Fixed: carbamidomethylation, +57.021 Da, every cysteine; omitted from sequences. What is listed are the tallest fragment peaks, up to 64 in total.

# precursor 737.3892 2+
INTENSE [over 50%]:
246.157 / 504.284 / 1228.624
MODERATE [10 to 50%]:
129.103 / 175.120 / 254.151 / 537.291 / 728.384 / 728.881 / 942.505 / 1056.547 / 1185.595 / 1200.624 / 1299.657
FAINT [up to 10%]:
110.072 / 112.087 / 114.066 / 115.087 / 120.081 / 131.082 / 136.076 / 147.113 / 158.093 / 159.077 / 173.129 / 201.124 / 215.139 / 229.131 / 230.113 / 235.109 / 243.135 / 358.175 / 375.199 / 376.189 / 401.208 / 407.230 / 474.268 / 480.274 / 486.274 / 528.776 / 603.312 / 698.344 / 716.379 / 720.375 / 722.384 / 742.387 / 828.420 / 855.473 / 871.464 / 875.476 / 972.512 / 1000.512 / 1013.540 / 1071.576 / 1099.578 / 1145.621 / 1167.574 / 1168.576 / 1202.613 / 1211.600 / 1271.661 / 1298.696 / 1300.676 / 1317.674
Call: ASLENSLREVEAR
Probability correct: 99%
Modifications: none
Calculated mass: 1472.7583 Da
Mass error: +3.7 ppm
Explained intensity: 72%
Cleavages seen: 9 of 12
Protein: Keratin, type I cytoskeletal 18 (KRT18, P05783)
Taxon: Homo sapiens
Neutral mass: 1472.764 Da
Matched peaks:
imm R-NH3: 112.09
a_2: 131.08
y_1-NH3: 158.09
b_2: 159.08
SL-CO internal: 173.13
y_1: 175.12
SL internal: 201.12
LE-CO internal: 215.14
y_2-NH3: 229.13
LE internal: 243.14
y_2: 246.16
b_3-H2O: 254.15
y_3-NH3: 358.18
y_3: 375.20
b_4: 401.21
y_4: 474.27
y_8²⁺: 480.27
y_9-NH3²⁺: 528.78
y_9²⁺: 537.29
y_5: 603.31
b_7-NH3: 698.34
precursor-H2O²⁺: 728.38
precursor-NH3²⁺: 728.88
y_6-NH3: 742.39
y_7-NH3: 855.47
b_8: 871.46
y_8-NH3: 942.51
a_9: 972.51
b_9: 1000.51
y_9-NH3: 1056.55
a_10: 1071.58
b_10: 1099.58
y_10-NH3: 1185.60
a_11: 1200.62
y_10: 1202.61
b_11-NH3: 1211.60
b_11: 1228.62
a_12: 1271.66
b_12: 1299.66

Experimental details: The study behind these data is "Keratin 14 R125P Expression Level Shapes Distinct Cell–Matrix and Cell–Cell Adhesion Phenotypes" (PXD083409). The sample was obtained from Homo sapiens. The sample: material: integrin adhesion complexes from keratinocytes; time: 72 h culture; extract: DTBP-crosslinked integrin adhesion complex isolation, in-gel trypsin digestion. Proteins were cut into peptides with trypsin. The data come from Q Exactive HF.